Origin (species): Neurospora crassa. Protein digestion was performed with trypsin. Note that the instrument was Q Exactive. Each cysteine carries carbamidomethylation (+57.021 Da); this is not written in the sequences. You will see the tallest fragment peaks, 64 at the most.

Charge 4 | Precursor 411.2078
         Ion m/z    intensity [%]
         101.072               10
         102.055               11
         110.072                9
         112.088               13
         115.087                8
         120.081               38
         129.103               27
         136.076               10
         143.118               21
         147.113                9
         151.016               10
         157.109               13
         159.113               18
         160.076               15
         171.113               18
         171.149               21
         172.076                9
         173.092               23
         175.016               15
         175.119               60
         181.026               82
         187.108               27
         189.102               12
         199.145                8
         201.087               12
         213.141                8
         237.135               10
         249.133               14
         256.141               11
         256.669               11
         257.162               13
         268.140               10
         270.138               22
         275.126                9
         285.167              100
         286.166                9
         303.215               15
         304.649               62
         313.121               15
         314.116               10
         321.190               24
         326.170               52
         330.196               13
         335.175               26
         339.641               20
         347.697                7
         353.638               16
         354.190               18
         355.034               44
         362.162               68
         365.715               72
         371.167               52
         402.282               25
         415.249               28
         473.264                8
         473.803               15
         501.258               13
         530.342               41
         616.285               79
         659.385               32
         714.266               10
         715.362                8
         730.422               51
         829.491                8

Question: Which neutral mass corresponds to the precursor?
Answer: Neutral mass = 4 × (m/z − 1.00728) = 1640.802 Da.

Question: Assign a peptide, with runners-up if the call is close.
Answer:
1. RQS[+79.9663]FDVVAEQVKR (near certain)

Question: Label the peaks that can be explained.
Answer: [(175.119, "y(1)"), (303.215, "y(2)"), (402.282, "y(3)"), (530.342, "y(4)"), (659.385, "y(5)"), (330.196, "y(5)²⁺"), (730.422, "y(6)"), (365.715, "y(6)²⁺"), (829.491, "y(7)"), (415.249, "y(7)²⁺"), (285.167, "b(2)"), (714.266, "b(5)"), (157.109, "y(1)-H2O"), (257.162, "y(4)-NH3²⁺"), (321.190, "y(5)-H2O²⁺"), (268.140, "b(2)-NH3"), (354.190, "b(3)-H3PO4"), (501.258, "b(4)-H3PO4"), (616.285, "b(5)-H3PO4"), (143.118, "int VA-CO"), (171.113, "int VA"), (171.149, "int VV-CO"), (173.092, "int AE-CO"), (199.145, "int VV"), (201.087, "int AE"), (101.072, "imm. Q"), (102.055, "imm. E"), (112.088, "imm. R-NH3"), (120.081, "imm. F")]

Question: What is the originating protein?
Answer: Transmembrane protein UsgS (NCU02360, Q7S4W6), residues 10 to 22.